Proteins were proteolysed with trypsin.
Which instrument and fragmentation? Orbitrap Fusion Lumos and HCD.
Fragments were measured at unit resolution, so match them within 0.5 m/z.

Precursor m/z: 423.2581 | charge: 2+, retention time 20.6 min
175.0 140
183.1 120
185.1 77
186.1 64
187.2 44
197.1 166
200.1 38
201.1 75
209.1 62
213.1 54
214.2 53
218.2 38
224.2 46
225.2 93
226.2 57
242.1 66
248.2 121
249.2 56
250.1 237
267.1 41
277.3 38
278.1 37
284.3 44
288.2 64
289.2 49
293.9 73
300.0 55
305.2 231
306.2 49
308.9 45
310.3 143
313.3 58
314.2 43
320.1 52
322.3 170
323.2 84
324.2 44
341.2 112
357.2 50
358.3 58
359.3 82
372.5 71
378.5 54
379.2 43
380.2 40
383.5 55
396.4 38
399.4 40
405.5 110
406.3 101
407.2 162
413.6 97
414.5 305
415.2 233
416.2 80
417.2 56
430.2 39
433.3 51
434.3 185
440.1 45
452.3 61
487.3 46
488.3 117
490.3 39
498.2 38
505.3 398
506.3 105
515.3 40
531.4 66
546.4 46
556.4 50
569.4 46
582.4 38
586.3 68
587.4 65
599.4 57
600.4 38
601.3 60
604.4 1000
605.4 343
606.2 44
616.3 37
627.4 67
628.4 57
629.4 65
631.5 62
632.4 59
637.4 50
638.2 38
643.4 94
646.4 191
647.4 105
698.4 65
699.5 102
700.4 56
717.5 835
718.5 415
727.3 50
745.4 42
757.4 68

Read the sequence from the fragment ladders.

The precursor is at m/z 423.2581, its charge is 2+, and its neutral mass is 844.502 Da.

In the y series, reading runs from the C-terminus and begins at water plus a proton (19.018):
y2 248.2: +229.2 = a gap that fits D + N, or K/Q + T (order open)
y3 305.2: +57.0 = G
y4 434.3: +129.1 = E
y5 505.3: +71.0 = A
y6 604.4: +99.1 = V
y7 717.5: +113.1 = L/I
How far from the last y ion to MH+? 128.0 = K/Q

Starting from a proton (1.007), the b series reads from the N-terminus:
b2 242.1: +241.1 = a gap that fits K/Q + L/I (order open)
b3 341.2: +99.1 = V
b ion 699.5: +358.3 = residues left unassigned
Delta (MH+ - H2O - last b): 128.0 = K/Q

Between the cleavages of b 699.5 and y 248.2, by the precursor mass: 101.2 = T

The peptide comes out as KLVAEGTK, calculated mass 844.502 Da. These steps cannot tell L from I or K from Q.

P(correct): 99%
Peak labels: y2+ = 248.2, y3+ = 305.2, y4+ = 434.3, y5+ = 505.3, y6+ = 604.4, y7+ = 717.5, y7++ = 359.3, b2+ = 242.1, b3+ = 341.2, b7+ = 699.5, y3-NH3+ = 288.2, y5-H2O+ = 487.3, y5-NH3+ = 488.3, b2-NH3+ = 225.2, a3+ = 313.3, parent-H2O++ = 414.5, y5+ isotope = 506.3, y6+ isotope = 605.4, y7+ isotope = 718.5